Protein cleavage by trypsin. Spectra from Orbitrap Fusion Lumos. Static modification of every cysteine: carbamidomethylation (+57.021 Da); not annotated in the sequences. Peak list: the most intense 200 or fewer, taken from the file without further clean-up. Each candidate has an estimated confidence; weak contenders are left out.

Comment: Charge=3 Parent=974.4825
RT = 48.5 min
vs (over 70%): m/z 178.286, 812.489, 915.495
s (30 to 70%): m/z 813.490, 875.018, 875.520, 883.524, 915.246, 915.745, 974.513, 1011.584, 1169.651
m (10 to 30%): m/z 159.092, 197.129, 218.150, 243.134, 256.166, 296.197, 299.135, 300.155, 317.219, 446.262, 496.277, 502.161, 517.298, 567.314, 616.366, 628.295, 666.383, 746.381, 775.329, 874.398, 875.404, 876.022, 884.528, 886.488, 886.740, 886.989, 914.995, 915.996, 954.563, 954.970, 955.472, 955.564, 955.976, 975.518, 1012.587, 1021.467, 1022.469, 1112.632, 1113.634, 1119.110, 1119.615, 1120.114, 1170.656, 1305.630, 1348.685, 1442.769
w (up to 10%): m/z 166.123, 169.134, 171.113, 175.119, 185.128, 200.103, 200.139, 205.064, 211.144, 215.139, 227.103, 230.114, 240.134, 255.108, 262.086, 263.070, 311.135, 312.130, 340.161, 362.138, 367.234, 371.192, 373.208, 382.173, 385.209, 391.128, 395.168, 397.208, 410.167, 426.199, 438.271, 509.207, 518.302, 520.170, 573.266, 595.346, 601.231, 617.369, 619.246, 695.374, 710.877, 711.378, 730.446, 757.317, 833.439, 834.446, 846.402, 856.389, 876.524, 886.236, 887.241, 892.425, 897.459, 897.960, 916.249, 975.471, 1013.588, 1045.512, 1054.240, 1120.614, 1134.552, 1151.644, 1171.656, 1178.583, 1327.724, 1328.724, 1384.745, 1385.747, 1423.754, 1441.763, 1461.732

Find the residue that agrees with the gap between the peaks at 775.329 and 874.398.
gap=99.069; residue=valine (V); residue mass=99.068

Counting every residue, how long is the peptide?
A total of 32 residues.

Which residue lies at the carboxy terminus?
Lysine [K].

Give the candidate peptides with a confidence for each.
  AALEGADM[+15.9949]VFIAAGM[+15.9949]GGGTGTGAAPVVAEVAK | high, 99%

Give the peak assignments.
200.10: int. AAG, 200.14: y2-H2O, 218.15: y2, 230.11: int. TGA, 240.13: int. AAP, 256.17: b3, 262.09: int. GM[+15.9949]G, 296.20: int. PVV, 300.16: int. LEG, 317.22: y3, 362.14: int. DM[+15.9949]V, 367.23: int. APVV, 371.19: int. ALEG, 385.21: b4, 391.13: int. GADM[+15.9949], 446.26: y4, 496.28: int. PVVAE, 509.21: int. DM[+15.9949]VF, 517.30: y5, 518.30: y5 isotope, 595.35: int. PVVAEV, 616.37: y6, 617.37: y6 isotope, 628.30: b7, 757.32: b8-H2O, 775.33: b8, 812.49: y8, 813.49: y8 isotope, 846.40: a9, 856.39: b9-H2O, 874.40: b9, 875.40: b9 isotope, 883.52: y9, 884.53: y9 isotope, 954.56: y10, 955.56: y10 isotope, 1011.58: y11, 1012.59: y11 isotope, 1013.59: y11 2nd isotope, 1021.47: b10, 1022.47: b10 isotope, 1112.63: y12, 1113.63: y12 isotope, 1134.55: b11, 1151.64: y13-H2O, 1169.65: y13, 1170.66: y13 isotope, 1171.66: y13 2nd isotope, 1327.72: y15, 1328.72: y15 isotope, 1384.75: y16, 1385.75: y16 isotope, 1423.75: y17-H2O, 1441.76: y17, 1442.77: y17 isotope

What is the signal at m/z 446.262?
m/z 446.262 corresponds to y4, i.e. the last 4 residues (EVAK), charge 1+.

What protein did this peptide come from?
Cell division protein FtsZ (ftsZ, P0A9A8), residues 90 to 121.

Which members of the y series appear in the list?
y2, y3, y4, y5, y6, y8, y9, y10, y11, y12, y13, y15, y16 and y17.

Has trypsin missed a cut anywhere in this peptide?
No, none.